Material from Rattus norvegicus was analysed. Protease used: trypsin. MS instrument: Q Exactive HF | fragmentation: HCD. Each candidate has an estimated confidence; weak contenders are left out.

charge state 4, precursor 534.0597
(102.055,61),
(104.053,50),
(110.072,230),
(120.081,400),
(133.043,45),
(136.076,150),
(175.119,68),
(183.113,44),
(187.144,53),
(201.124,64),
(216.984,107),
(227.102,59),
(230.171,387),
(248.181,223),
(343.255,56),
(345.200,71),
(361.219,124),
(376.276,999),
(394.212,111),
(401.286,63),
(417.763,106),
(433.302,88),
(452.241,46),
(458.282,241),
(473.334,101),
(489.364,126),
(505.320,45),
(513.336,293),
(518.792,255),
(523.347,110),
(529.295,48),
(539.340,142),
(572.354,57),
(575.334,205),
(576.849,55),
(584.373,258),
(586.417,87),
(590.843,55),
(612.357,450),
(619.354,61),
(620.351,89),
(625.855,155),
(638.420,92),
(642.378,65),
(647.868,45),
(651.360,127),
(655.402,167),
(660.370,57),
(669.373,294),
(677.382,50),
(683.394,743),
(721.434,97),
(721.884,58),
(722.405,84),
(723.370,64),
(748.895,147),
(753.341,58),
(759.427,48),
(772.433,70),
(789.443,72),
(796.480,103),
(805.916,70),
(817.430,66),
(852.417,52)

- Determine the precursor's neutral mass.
  Mass (neutral) 2132.210 Da, computed as (m/z − 1.00728) × 4.

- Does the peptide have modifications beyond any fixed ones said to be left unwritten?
  Yes, record a TMT 6/10/11-plex tag on the N-terminus and a TMT 6/10/11-plex tag on K16.

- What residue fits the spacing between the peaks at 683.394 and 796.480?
  The match is leucine or isoleucine (L/I): gap 113.086, residue mass 113.084.

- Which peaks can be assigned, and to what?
  y1 376.276 | y2 513.336 | y3 584.373 | y4 721.434 | y4²⁺ 361.219 | y5²⁺ 417.763 | y7²⁺ 518.792 | y8²⁺ 575.334 | y9²⁺ 625.855 | y10²⁺ 669.373 | b1 345.200 | b2 458.282 | b4 612.357 | b5 683.394 | b6 796.480 | y10-H2O²⁺ 660.370 | a5 655.402 | internal-LS-H2O 183.113 | internal-LS 201.124 | Imm-H 110.072 | whole tag 230.171

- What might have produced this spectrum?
  (tmt)-DLPGALSTLSDLHAHK(tmt) - 0.99

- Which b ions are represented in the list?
  b1, b2, b4, b5 and b6.

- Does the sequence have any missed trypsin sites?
  None were missed.